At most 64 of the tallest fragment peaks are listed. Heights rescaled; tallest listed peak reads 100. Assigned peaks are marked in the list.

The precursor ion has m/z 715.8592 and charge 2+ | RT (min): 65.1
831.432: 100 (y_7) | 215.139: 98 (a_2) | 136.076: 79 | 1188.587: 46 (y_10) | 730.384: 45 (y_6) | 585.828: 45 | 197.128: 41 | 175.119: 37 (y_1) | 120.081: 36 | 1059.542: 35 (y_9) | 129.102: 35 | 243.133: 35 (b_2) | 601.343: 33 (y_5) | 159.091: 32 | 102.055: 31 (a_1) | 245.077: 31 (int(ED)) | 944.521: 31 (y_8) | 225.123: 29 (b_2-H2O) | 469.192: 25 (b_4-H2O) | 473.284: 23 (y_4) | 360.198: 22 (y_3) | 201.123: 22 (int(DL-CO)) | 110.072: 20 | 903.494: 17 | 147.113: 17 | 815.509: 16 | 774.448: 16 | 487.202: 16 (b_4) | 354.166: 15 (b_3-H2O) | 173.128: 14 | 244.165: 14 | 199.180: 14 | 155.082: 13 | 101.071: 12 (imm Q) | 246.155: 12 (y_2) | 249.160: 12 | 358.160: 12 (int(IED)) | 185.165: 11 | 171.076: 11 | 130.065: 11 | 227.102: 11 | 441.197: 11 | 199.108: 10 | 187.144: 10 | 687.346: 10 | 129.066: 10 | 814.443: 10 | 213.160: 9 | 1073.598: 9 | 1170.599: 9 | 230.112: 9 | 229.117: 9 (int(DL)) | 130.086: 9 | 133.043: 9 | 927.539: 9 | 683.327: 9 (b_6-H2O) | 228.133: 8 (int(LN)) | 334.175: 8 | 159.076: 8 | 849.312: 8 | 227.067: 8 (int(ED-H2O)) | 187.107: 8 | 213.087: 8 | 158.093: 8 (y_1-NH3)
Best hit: EIEDLTEQLNAR - 0.99
Modified residues: none | Theoretical neutral mass: 1429.7049 Da | Source protein: Uncharacterized protein (GL50803_0017249, A8BAF5) | Protein positions: 827-838 | Organism: Giardia intestinalis | Measured neutral mass: 1429.704 Da

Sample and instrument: Biological source: Giardia lamblia ATCC 50803. Experimental condition: material: trophozoite cells; medium: TYI-S-33; strain: WB-C6; genotype: parental, metronidazole sensitive. Protease used: trypsin. These are HCD spectra acquired on Q Exactive Plus.